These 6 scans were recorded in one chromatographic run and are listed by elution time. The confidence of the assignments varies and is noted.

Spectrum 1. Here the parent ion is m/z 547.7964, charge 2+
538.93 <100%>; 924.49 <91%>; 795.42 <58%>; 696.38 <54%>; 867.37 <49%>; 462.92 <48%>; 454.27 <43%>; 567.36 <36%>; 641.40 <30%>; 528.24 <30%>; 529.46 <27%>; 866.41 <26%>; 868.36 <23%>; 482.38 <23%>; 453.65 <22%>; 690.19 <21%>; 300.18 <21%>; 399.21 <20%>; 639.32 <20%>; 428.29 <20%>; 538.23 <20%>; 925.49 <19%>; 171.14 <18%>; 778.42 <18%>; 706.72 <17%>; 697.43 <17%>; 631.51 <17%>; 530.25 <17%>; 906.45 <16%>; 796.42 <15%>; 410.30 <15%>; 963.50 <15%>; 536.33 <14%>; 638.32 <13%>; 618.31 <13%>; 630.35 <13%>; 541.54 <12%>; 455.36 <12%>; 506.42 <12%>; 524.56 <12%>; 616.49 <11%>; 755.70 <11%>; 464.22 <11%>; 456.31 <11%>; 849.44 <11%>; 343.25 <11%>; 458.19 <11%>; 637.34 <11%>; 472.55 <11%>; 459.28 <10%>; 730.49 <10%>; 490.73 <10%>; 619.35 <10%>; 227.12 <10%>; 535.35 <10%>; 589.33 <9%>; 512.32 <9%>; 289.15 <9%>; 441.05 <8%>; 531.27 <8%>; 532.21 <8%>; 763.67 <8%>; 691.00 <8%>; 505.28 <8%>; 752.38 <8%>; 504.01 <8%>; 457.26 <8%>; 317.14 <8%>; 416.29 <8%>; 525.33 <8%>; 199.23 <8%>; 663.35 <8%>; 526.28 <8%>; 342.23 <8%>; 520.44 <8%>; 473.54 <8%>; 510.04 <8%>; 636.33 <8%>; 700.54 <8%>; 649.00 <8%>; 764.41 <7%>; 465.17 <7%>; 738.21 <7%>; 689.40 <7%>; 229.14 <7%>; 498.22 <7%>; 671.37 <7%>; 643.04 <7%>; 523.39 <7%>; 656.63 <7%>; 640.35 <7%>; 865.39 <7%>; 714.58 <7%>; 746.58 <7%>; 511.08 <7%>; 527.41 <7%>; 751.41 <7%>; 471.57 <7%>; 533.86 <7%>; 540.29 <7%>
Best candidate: AVEVEIHAGGL, 99%
Intensity explained: 44% | Bond coverage: 10 of 10 | Source protein: Monocyte differentiation antigen CD14 (CD14, P08571)
What each peak is:
ion	m/z
b2	171.14
y3-NH3	229.14
b3	300.18
y4	317.14
b4	399.21
y5	454.27
y5+i	455.36
y9(2+)	462.92
y10(2+)	512.32
b5	528.24
prec-H2O(2+)	538.93
y6	567.36
b6	641.40
y7	696.38
y7+i	697.43
b7	778.42
y8	795.42
y8+i	796.42
b8	849.44
b9	906.45
y9	924.49
y9+i	925.49
b10	963.50

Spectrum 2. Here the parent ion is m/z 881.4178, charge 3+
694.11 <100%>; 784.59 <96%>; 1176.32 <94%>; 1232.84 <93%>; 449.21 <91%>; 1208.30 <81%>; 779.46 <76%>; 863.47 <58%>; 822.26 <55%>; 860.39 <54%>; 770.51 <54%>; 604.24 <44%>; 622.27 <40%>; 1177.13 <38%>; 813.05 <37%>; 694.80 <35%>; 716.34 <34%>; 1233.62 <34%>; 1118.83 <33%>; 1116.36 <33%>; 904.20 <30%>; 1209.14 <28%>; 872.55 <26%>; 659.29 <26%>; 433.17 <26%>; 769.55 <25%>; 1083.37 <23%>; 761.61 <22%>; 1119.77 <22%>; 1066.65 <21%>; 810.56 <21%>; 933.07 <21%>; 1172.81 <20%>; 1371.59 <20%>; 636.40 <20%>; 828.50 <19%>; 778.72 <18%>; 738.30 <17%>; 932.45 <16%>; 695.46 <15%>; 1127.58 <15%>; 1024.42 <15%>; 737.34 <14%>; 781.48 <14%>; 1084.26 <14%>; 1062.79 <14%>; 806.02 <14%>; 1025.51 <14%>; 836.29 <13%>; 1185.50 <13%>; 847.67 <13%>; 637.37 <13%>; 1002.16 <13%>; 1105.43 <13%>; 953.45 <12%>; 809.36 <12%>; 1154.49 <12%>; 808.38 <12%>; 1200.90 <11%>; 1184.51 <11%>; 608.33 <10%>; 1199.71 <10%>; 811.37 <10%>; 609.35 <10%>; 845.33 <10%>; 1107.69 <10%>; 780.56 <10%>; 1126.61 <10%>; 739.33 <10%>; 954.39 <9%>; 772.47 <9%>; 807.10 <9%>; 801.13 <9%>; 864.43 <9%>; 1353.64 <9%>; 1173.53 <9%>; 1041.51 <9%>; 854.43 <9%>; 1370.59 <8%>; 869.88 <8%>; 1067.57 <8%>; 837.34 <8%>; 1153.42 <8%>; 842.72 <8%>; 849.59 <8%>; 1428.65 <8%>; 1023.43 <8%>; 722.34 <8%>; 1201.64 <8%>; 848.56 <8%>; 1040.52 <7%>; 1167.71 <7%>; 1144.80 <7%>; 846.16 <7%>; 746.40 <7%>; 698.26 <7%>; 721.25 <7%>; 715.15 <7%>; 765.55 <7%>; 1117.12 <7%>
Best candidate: VQALVEHVKEEC(+57.02)DRLGPGM(+15.99)ADIC(+57.02), 75% / VQALVEHVKEEC(+57.02)DRLGP(+15.99)GMADIC(+57.02), 25%
The fragments leave the site open.
Source protein: Prosaposin (PSAP, P07602)
What each peak is for the leading candidate:
ion	m/z
b16(3+) or b6-H2O	622.27
b13(2+)	769.55
y7	779.46
y7+i	780.56
b21(3+)	784.59
b22(3+)	822.26
y8	836.29
y8+i	837.34
b14(2+)	847.67
b15(2+)	904.20
b16(2+)	932.45
y17(2+)	1002.16
y18(2+)	1066.65
b19(2+)	1083.37
y10	1105.43
y19(2+)	1116.36
b20(2+)	1118.83
y20(2+)	1172.81
b21(2+)	1176.32
y21(2+)	1208.30
b22(2+)	1232.84

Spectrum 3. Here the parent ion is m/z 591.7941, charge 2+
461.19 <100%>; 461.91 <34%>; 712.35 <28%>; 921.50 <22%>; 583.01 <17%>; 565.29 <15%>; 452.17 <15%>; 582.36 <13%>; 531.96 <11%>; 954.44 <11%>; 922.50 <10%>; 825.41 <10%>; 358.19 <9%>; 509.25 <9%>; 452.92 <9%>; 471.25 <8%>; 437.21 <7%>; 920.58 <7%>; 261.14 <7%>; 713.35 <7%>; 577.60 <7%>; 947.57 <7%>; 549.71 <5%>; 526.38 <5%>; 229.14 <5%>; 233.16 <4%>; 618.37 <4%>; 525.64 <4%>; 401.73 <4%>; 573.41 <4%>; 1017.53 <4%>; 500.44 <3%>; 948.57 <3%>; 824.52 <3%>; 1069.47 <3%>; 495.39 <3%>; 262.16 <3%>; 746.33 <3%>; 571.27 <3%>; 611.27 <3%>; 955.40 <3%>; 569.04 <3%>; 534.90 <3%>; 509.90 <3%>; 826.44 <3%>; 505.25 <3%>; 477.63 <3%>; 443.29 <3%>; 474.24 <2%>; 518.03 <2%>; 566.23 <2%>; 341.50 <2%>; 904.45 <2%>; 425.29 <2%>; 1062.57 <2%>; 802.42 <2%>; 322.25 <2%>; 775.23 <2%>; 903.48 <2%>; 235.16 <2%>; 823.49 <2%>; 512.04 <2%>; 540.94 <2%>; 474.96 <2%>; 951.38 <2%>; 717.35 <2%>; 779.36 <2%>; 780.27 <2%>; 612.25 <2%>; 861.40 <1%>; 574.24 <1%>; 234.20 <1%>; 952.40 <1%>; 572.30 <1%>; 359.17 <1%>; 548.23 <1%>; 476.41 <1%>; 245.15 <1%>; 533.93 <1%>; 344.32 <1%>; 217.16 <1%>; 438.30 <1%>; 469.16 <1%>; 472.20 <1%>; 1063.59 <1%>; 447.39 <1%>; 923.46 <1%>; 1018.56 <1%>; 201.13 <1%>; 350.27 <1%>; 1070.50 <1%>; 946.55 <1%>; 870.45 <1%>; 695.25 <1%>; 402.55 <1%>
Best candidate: IDELFQDRF, 99%
Intensity explained: 30% | Bond coverage: 8 of 8 | Source protein: Clusterin (CLU, P10909)
What each peak is:
ion	m/z
b2	229.14
y2	322.25
b3	358.19
b3+i	359.17
y3	437.21
y3+i	438.30
a4	443.29
b4	471.25
b4+i	472.20
b8(2+)	509.25
y4	565.29
y4+i	566.23
prec-H2O(2+)	583.01
b5	618.37
y5	712.35
y5+i	713.35
b6	746.33
y6	825.41
y6+i	826.44
y7	954.44
y7+i	955.40
b8	1017.53
b8+i	1018.56
y8	1069.47
y8+i	1070.50

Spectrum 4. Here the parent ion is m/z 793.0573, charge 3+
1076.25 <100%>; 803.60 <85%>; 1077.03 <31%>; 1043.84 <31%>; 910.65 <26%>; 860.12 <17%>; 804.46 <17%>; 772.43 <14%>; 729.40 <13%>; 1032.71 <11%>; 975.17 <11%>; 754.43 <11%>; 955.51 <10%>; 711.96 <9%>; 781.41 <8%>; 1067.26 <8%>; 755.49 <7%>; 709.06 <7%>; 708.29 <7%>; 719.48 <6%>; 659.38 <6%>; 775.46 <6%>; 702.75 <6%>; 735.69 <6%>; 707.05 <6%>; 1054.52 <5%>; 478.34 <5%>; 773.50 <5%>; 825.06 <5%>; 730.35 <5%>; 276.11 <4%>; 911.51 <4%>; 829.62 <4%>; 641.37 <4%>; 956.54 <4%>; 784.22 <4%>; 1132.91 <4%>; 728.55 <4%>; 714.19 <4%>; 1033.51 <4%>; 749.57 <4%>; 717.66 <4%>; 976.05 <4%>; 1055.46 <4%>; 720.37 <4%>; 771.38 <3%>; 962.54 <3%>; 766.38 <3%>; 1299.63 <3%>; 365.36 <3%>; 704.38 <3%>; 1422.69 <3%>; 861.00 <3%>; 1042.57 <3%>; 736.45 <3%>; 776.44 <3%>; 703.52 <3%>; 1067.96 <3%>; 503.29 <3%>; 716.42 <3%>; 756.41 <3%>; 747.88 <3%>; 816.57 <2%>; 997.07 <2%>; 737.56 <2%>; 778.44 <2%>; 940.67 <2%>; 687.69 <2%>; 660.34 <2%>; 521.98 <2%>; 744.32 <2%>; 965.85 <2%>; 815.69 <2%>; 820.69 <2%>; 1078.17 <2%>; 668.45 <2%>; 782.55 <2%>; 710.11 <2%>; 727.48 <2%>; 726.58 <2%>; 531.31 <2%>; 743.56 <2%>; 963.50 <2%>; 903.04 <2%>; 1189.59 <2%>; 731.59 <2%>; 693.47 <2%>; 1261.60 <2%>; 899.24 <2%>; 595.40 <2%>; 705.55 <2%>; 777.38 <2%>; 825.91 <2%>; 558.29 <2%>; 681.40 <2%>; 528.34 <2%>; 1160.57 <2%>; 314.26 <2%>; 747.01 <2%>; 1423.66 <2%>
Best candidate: ILSDETLPAPEFSPEPESGRAL with a sodium ion in place of a proton (+21.982 Da) (unlocalised), 90%
Source protein: Alpha-1B-glycoprotein (A1BG, P04217)
What each peak is:
ion	m/z
y5	503.29
b6-H2O	641.37
b6	659.38
b6+i	660.34
b13(2+)	711.96
y13(2+)	719.48
y7	729.40
y7+i	730.35
b7-H2O	754.43
b7	772.43
b7+i	773.50
y15(2+)	803.60
y16(2+)	860.12
y17(2+)	910.65
b9	940.67
y9	955.51
y9+i	956.54
y18(2+)	975.17
y19(2+)	1032.71
y10	1042.57
y20(2+)	1076.25
y11	1189.59
b13	1422.69
b13+i	1423.66

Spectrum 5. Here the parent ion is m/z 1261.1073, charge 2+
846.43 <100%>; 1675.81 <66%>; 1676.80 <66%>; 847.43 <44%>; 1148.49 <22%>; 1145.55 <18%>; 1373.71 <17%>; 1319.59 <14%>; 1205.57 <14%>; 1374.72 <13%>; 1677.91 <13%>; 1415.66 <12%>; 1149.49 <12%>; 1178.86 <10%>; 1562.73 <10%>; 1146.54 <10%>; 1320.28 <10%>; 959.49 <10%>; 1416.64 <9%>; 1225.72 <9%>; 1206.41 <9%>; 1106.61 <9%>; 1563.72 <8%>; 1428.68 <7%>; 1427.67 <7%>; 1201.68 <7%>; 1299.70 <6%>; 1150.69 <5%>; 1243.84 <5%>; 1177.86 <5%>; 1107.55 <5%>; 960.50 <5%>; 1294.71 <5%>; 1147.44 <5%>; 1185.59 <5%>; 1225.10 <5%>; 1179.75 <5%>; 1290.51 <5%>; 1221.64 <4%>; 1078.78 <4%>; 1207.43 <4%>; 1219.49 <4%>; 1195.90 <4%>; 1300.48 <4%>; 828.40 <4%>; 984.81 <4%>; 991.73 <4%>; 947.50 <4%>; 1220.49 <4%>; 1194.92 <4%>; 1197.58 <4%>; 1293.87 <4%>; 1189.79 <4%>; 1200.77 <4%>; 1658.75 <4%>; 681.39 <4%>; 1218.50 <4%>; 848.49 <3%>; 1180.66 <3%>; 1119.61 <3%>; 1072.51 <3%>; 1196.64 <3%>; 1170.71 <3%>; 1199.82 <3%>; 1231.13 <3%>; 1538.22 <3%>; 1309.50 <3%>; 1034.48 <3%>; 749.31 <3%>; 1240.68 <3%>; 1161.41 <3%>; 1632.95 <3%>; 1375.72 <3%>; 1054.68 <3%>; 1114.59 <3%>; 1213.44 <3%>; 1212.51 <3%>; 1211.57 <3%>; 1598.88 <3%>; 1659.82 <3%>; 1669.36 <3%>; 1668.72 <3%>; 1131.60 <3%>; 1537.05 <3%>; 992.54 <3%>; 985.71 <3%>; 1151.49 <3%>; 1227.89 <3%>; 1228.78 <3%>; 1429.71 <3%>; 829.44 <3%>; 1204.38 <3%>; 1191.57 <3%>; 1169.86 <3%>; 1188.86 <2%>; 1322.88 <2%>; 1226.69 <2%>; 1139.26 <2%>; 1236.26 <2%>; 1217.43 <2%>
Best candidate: SLRSC(+57.02)DVESNPGIFLPPGTQAEF, 99%
Intensity explained: 57% | Bond coverage: 8 of 22 | Source protein: Sex hormone-binding globulin (SHBG, P04278)
What each peak is:
ion	m/z
y7	749.31
y8-H2O	828.40
y8	846.43
y8+i	847.43
b8	947.50
y9	959.49
y9+i	960.50
b9	1034.48
y10	1106.61
y10+i	1107.55
b10	1148.49
b10+i	1149.49
b22(2+)	1178.86
y11-H2O	1201.68
y13	1373.71
y13+i	1374.72
b13	1415.66
b13+i	1416.64
b14	1562.73
b14+i	1563.72
b15-NH3	1658.75
b15-NH3+i	1659.82
b15	1675.81
b15+i	1676.80

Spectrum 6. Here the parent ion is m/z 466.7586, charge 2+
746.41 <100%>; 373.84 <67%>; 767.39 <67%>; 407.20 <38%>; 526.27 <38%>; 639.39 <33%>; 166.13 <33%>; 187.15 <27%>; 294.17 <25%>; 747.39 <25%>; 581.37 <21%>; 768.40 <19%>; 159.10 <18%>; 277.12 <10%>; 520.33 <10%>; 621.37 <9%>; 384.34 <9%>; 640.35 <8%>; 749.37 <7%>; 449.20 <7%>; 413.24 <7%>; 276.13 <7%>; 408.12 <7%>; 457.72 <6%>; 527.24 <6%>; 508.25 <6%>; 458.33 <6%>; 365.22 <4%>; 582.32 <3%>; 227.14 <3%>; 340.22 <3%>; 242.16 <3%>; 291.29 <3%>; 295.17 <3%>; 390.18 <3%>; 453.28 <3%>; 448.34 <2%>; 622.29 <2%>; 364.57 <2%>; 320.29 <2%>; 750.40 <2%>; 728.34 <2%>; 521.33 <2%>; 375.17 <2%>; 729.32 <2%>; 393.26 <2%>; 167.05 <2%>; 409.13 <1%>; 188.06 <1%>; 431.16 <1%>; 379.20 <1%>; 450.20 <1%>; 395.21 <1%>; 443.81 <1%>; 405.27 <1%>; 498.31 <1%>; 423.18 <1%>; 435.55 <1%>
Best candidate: SVPEILQF, 99%
Intensity explained: 76% | Bond coverage: 5 of 7 | Source protein: Lysosomal alpha-glucosidase (GAA, P10253)
What each peak is:
ion	m/z
a2	159.10
y1	166.13
b2	187.15
y2-H2O	276.13
y2-NH3	277.12
y2	294.17
y3-NH3	390.18
y3	407.20
y3+i	408.12
b4	413.24
prec-H2O(2+)	457.72
b5-H2O	508.25
y4	520.33
y4+i	521.33
b5	526.27
b5+i	527.24
b6-H2O	621.37
b6-H2O+i	622.29
b6	639.39
b6+i	640.35
y6	746.41
y6+i	747.39
b7-H2O	749.37
b7	767.39
b7+i	768.40

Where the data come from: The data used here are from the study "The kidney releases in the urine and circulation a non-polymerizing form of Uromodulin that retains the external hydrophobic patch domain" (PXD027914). Organism of origin: Homo sapiens. Conditions of this sample: method: Orbitrap Fusion Lumos, chymotrypsin digest, CID. The digest was prepared with chymotrypsin. How were the ions fragmented? By CID. Expect fragment mass errors of up to 0.5 m/z.